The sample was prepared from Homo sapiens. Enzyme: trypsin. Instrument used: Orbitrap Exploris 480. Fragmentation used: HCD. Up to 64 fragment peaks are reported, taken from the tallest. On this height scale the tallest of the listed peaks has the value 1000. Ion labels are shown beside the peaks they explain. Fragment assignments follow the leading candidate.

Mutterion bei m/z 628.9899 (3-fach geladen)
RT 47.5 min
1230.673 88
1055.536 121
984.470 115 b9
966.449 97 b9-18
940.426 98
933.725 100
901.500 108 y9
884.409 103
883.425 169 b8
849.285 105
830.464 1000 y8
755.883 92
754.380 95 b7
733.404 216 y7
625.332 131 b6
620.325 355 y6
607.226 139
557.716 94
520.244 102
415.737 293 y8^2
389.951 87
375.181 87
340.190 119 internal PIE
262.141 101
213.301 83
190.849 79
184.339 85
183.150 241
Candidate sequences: {"KPAEQAEETAPIEATATK": "probable, 90%"}
Modifications: none
Mass error: +0.1 ppm
Bonds covered: 7 of 17
Protein match: Mitochondrial intermembrane space import and assembly protein 40 (CHCHD4, Q8N4Q1)
Species: Homo sapiens
Precursor neutral mass: 1883.948 Da
Order not fixed by the main ion series: K1-A6, E13-K18